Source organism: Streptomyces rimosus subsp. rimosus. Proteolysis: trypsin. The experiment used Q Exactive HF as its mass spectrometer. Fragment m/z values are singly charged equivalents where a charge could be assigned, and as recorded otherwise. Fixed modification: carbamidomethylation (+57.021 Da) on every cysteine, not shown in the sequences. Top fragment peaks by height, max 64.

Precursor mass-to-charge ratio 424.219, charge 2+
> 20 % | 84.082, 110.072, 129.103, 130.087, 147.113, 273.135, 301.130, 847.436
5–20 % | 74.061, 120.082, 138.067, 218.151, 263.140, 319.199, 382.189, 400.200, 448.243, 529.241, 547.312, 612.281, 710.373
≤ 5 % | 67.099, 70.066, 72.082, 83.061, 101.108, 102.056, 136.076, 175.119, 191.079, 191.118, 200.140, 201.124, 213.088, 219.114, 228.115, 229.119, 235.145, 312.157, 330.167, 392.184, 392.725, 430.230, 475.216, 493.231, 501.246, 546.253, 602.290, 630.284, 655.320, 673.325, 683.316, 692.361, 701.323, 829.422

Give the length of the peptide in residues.
The peptide is 7 residues long.

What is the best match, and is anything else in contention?
HYVETAK
Certainty: 99%

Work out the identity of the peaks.
147.11 y1, 218.15 y2, 319.20 y3, 448.24 y4, 547.31 y5, 710.37 y6, 301.13 b2, 400.20 b3, 529.24 b4, 630.28 b5, 701.32 b6, 129.10 y1-H2O, 130.09 y1-NH3, 200.14 y2-H2O, 201.12 y2-NH3, 430.23 y4-H2O, 692.36 y6-H2O, 382.19 b3-H2O, 612.28 b5-H2O, 683.32 b6-H2O, 273.14 a2, 501.25 a4, 847.44 precursor, 229.12 internal-VE, 235.15 internal-YV-CO, 263.14 internal-YV, 312.16 internal-VET-H2O, 330.17 internal-VET, 392.18 internal-YVE, 493.23 internal-YVET, 72.08 imm(V), 74.06 imm(T), 84.08 imm(K-NH3), 101.11 imm(K), 102.06 imm(E), 110.07 imm(H), 136.08 imm(Y)

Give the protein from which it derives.
Putative restriction endonuclease domain-containing protein (SRIMR7_20280, A0ABY3Z4K4), residues 150 to 156.

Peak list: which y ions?
y1, y2, y3, y4, y5 and y6.